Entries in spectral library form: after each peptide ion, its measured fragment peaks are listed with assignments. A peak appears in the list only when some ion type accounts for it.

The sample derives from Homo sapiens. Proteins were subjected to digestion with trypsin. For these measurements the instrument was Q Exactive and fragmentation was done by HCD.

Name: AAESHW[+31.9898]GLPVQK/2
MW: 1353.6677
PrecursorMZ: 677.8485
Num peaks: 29
129.103 40 y1-H2O+
130.087 19 y1-NH3+
143.083 18 b2+
147.114 25 y1+
169.135 18 int(PV-CO)
197.130 15 int(PV)
225.100 18 int(SH)
257.163 40 y2-H2O+
258.147 57 y2-NH3+
275.173 32 y2+
325.189 30 int(PVQ)
356.138 23 int(HW[+31.9898])
374.242 9 y3+
443.172 13 int(SHW[+31.9898])
454.272 9 y4-NH3+
468.224 40 a5+
471.296 100 y4+
478.208 16 b5-H2O+
496.219 26 b5+
641.403 65 y6+
669.337 8 precursor-NH3++
696.281 9 b6-H2O+
714.289 48 b6+
771.309 18 b7+
856.399 13 a8+
859.467 8 y7+
866.382 19 b8-H2O+
884.396 66 b8+
996.538 9 y8+
Reliability: 90%